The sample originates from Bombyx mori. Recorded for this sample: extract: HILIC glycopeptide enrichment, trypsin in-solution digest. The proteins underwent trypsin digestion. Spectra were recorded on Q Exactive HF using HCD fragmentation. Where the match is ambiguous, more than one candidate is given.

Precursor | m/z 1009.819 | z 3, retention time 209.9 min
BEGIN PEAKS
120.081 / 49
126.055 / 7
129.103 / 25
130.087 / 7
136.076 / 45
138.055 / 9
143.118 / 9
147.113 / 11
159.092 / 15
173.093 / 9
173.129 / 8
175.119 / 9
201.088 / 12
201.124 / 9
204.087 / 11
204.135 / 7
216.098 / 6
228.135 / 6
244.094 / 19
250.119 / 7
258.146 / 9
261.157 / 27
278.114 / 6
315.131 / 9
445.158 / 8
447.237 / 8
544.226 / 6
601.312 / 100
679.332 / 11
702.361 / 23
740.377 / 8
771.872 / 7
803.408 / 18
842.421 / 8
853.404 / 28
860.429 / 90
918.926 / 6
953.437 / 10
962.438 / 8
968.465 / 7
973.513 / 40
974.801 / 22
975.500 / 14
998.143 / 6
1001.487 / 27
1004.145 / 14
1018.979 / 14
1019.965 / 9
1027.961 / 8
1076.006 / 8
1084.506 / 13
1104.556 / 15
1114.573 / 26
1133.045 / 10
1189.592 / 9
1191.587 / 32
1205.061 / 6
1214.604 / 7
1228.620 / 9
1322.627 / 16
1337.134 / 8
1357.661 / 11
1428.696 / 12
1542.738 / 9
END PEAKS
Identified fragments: 120.081 immonium F, 129.103 a2, 130.087 y1-NH3, 136.076 immonium Y, 147.113 y1, 159.092 immonium W, 173.093 int. EA-CO, 201.088 int. EA, 204.135 y2, 216.098 int. EN-CO, 228.135 int. IN, 244.094 int. EN, 250.119 int. NY-CO, 261.157 y3, 278.114 int. NY, 315.131 int. NEA, 447.237 y4, 601.312 y6, 679.332 b12++, 702.361 y7, 740.377 b7, 771.872 b14++, 803.408 y8, 842.421 y9-H2O, 853.404 b15++, 860.429 y9, 918.926 b16++, 953.437 b17-H2O++, 962.438 b17++, 973.513 y10, 1001.487 b9, 1004.145 prec-NH3+++, 1027.961 b18++, 1084.506 b19++, 1104.556 y11, 1114.573 b10, 1191.587 y12, 1205.061 b22-H2O++, 1228.620 b11, 1322.627 y13, 1357.661 b12, 1428.696 b13, 1542.738 b14
Candidate sequences:
1. GVFHGLENFINEANYMSMIGTTPGWGGK (confidence 99%)
PTMs: none | Formula: C136H199N35O40S2 | Monoisotopic mass: 3026.4055 Da | Bonds covered: 19 of 27 | Source protein: glutamate dehydrogenase [NAD(P)(+)] (692939, Q2F5R4) | Taxon: Bombyx mori | Measured neutral mass: 3026.435 Da | Order not fixed by the main ion series: G1-E7, N8-F9, P23-G24